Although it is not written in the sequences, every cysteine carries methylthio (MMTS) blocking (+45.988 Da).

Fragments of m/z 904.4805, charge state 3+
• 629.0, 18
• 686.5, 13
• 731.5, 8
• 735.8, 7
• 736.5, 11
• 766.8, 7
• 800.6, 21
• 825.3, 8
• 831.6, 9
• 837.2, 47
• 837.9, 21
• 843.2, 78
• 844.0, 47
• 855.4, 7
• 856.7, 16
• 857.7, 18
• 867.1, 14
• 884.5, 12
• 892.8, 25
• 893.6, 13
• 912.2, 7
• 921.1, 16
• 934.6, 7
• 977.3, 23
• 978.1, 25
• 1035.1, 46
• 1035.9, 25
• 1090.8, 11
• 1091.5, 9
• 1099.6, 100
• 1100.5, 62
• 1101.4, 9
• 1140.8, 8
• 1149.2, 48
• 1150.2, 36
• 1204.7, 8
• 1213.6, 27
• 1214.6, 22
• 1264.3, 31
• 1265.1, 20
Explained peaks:
629.0 y12++
686.5 y13++
731.5 y7
735.8 y14++
766.8 y21+++
800.6 y15++
843.2 y23+++
867.1 y24+++
912.2 y17-H2O++
921.1 y17++
934.6 b17++
977.3 y18++
1035.1 y19++
1090.8 y20-H2O++
1099.6 y20++
1149.2 y21++
1204.7 y22-H2O++
1213.6 y22++ or a11
1264.3 y23++
Ranked matches:
1. LATEVEDLQLEVDRANAIANAAEKK: very strong
Formula: C115H195N33O42
Calculated monoisotopic mass: 2710.4137 Da
Mass error: +2.2 ppm
Backbone bonds with an ion: 13 of 24
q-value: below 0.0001
Protein: Myosin heavy chain, muscle (BEMITA_LOCUS1370, A0A9P0A0Z4)
Protein positions: 1423-1447
Measured neutral mass: 2710.420 Da

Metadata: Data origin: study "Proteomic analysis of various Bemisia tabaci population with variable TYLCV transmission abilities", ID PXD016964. The sample was prepared from Bemisia tabaci. The sample: material: whole adult insects; medium: cotton seedlings. The digesting enzyme was trypsin. Instrument used: LTQ Orbitrap Velos. Fragment tolerance: 0.5 m/z.